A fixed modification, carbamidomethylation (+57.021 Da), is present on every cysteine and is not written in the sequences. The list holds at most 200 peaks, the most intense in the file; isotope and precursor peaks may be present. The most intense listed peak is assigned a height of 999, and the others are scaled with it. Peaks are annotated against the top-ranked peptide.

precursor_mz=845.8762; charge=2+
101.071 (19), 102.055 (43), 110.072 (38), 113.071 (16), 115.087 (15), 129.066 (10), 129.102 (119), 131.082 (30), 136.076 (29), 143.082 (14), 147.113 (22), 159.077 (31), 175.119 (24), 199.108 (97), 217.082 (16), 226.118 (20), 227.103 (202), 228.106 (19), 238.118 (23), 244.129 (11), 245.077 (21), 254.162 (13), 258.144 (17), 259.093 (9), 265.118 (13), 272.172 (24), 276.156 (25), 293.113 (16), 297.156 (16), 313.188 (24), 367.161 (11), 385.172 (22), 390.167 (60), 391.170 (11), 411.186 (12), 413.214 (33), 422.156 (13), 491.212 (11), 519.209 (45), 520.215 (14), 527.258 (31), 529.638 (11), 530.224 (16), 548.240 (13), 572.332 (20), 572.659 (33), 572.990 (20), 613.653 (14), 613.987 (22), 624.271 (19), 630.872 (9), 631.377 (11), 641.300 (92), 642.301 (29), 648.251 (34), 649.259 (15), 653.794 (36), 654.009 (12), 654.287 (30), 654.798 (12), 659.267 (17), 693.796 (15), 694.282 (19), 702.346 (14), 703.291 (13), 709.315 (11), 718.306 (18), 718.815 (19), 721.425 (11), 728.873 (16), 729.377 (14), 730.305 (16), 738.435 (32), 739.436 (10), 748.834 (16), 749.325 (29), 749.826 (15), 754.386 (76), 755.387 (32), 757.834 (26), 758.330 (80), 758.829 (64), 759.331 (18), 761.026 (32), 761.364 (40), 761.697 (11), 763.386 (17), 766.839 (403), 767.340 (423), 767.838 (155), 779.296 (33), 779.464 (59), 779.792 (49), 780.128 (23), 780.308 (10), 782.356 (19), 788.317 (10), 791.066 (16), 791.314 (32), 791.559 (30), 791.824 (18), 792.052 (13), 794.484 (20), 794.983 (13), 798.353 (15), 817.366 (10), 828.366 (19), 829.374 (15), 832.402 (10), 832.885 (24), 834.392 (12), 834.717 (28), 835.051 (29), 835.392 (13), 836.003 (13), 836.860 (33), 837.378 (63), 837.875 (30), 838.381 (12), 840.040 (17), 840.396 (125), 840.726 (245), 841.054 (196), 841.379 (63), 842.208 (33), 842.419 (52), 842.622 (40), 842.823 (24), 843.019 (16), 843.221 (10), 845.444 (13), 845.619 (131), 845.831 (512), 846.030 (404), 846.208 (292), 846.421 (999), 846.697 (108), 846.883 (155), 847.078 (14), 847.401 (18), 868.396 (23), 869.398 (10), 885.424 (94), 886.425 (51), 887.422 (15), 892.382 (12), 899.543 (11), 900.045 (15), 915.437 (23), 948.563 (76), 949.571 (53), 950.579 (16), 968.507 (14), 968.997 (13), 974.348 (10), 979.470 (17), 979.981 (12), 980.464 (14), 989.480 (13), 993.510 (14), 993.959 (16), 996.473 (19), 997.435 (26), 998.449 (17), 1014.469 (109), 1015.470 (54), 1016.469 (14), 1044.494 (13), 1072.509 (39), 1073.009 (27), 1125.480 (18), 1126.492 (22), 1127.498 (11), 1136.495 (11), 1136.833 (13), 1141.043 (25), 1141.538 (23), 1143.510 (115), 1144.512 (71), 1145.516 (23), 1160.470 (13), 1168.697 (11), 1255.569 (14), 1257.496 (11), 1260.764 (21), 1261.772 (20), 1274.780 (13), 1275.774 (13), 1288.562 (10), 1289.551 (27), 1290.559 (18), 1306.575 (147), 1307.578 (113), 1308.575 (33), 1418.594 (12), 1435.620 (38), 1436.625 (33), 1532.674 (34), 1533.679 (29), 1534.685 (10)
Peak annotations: y1 (147.11); y2 (276.16); y3 (413.21); y4 (527.26); y5 (641.30); y6 (754.39); y7 (885.42); y8 (1014.47); y9 (1143.51); y10 (1306.58); y10(2+) (653.79); y11 (1435.62); y11(2+) (718.31); y12 (1532.67); y12(2+) (766.84); y13(2+) (817.37); b2 (159.08); b4 (385.17); b5 (548.24); y1-18 (129.10); y2-18 (258.14); y5-17 (624.27); y7-17 (868.40); y8-17 (997.44); y9-17 (1126.49); y10-18 (1288.56); y10-17 (1289.55); y11-17 (1418.59); y12-18(2+) (757.83); y12-17(2+) (758.33); b3-18 (238.12); b4-18 (367.16); b5-18 (530.22); b6-18 (659.27); b7-18 (788.32); a2 (131.08); int(PEY) (390.17); int(EYE) (422.16); int(TPEY) (491.21); int(PEYE) (519.21); int(PEYEE) (648.25); int(PEYEEM) (779.30); imm. E (102.06); imm. H (110.07); imm. Y (136.08); int(PEY) isotope (391.17); int(PEYE) isotope (520.22); y5 isotope (642.30); int(PEYEE) isotope (649.26); y11(2+) isotope (718.82); y6 isotope (755.39); y12-17(2+) isotope (758.83); y12-17(2+) 2nd isotope (759.33); y12(2+) isotope (767.34); y12(2+) 2nd isotope (767.84); y7-17 isotope (869.40); y7 isotope (886.43); y7 2nd isotope (887.42); y8 isotope (1015.47); y8 2nd isotope (1016.47); y9-17 isotope (1127.50); y9 isotope (1144.51); y9 2nd isotope (1145.52); y10-17 isotope (1290.56); y10 isotope (1307.58); y10 2nd isotope (1308.58); y11 isotope (1436.63); y12 isotope (1533.68); y12 2nd isotope (1534.69)
Ranked matches:
* GTPEYEEMINNHEK, probability 99%
PTMs: none
Intensity explained: 37%
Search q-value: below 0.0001
Observed mass: 1689.738 Da
Residues the ladder does not order: none

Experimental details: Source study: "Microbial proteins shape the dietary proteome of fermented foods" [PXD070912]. Sample conditions: material: tempeh; extract: SDS lysate, S-Trap tryptic peptides. Proteolytic enzyme: trypsin. How were the spectra acquired? On Orbitrap Exploris 480, using HCD.